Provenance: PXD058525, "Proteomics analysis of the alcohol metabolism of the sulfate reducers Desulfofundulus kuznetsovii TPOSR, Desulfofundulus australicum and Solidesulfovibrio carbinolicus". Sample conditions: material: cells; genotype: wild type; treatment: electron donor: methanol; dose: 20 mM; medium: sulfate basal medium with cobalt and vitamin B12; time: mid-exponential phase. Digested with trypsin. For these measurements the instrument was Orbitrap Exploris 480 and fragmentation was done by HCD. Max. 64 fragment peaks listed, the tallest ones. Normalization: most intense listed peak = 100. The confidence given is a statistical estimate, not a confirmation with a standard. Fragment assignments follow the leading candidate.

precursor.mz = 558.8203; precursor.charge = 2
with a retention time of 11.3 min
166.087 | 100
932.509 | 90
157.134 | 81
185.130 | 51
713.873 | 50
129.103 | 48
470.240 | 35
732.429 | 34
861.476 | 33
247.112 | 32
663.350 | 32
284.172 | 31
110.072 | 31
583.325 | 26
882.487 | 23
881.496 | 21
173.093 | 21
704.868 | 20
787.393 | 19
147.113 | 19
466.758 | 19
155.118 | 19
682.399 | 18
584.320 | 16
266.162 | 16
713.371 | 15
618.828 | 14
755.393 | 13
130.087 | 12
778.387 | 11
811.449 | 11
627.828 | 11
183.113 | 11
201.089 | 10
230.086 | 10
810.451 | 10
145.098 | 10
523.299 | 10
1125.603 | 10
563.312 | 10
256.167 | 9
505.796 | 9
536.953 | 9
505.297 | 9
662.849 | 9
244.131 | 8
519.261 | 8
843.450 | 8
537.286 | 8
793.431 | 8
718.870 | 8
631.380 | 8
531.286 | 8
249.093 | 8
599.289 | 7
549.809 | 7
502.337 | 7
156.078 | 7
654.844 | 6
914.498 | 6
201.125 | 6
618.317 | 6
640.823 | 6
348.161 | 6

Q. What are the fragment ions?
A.
y1 +K 147.113
y4 +NLK 502.337
y5 +E 631.380
y6 +T 732.429
y7 +E 861.476
y8 +A 932.509
y8++ 466.758
y9++ +L 523.299
b2 +AL 185.130
b3 +A 256.167
y1-H2O 129.103
y1-NH3 130.087
y8-H2O 914.498
a2 157.134
precursor-H2O++ 549.809

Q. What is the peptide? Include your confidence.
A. ALAETENLKK - 0.99
Likely interfering peptide: VM(+15.99)TAEDKAQVIGEHK, 3+, precursor 557.95. Ions: b2 247.112, y2 284.172, b3 348.161, y4 470.240, y5 583.325, y7 810.451